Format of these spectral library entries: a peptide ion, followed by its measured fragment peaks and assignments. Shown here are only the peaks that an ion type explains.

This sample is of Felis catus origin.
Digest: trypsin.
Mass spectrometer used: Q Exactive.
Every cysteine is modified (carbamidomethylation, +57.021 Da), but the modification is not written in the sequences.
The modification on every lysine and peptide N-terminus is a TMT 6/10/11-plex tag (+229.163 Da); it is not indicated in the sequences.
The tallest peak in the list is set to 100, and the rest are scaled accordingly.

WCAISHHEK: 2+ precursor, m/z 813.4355
110.072 ... 23 (immonium H)
230.170 ... 100 (tag ion)
267.109 ... 3 (internal HE)
376.275 ... 41 (y(1))
388.254 ... 12 (a(1))
416.248 ... 22 (b(1))
505.318 ... 32 (y(2))
548.289 ... 4 (a(2))
576.282 ... 18 (b(2))
619.322 ... 7 (a(3))
642.377 ... 38 (y(3))
647.317 ... 27 (b(3))
732.402 ... 9 (a(4))
760.404 ... 25 (b(4))
779.437 ... 14 (y(4))
804.920 ... 7 (prec-NH3++)
847.434 ... 18 (b(5))
866.468 ... 20 (y(5))
956.495 ... 8 (a(6))
979.555 ... 6 (y(6))
984.494 ... 15 (b(6))
1121.543 ... 4 (b(7))
1210.617 ... 7 (y(8))
1250.593 ... 3 (b(8))
Certainty: secure

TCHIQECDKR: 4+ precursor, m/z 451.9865
110.072 ... 100 (immonium H)
112.087 ... 3 (immonium R-NH3)
133.043 ... 11 (immonium C(cam))
158.093 ... 3 (y(1)-NH3)
175.119 ... 21 (y(1))
230.170 ... 54 (tag ion)
266.692 ... 83 (y(2)++)
303.222 ... 5 (a(1))
314.657 ... 14 (b(3)++)
331.220 ... 14 (b(1))
404.227 ... 3 (y(4)++)
435.229 ... 3 (b(5)++)
463.255 ... 13 (a(2))
468.741 ... 13 (y(5)++)
491.248 ... 32 (b(2))
523.765 ... 9 (y(6)-H2O++)
524.260 ... 18 (y(6)-NH3++)
532.772 ... 32 (y(6)++)
589.316 ... 23 (y(7)++)
600.307 ... 16 (a(3))
628.309 ... 29 (b(3))
741.400 ... 5 (b(4))
Certainty: secure